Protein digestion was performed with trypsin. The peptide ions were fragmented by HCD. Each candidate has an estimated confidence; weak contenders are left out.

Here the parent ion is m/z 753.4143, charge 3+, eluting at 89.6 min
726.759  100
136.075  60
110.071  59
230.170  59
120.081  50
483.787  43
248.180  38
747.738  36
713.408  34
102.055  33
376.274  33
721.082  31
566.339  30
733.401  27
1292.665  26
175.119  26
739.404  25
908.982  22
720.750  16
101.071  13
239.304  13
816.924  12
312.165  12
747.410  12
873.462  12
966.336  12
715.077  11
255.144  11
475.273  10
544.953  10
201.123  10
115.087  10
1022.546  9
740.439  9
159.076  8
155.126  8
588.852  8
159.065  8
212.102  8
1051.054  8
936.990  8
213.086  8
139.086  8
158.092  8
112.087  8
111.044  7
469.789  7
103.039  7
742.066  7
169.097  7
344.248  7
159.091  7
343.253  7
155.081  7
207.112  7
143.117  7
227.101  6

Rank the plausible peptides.
1) [TMT6plex]-RPTRPEPLY[Phospho]VNLALGPR (prob. 99%)

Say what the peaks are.
102.055,immonium E
112.087,immonium R-NH3
136.075,immonium Y
158.092,y1-NH3
175.119,y1
230.170,intact tag
255.144,y2-NH3
312.165,y3-NH3
475.273,b6-NH3++
483.787,b6++
588.852,b8++
720.750,prec-H3PO4+++
721.082,prec-H3PO4+++ isotope
740.439,y7
747.410,prec-H2O+++
747.738,prec-NH3+++
816.924,b11++
873.462,b12++
908.982,b13++
936.990,y16++
1292.665,y11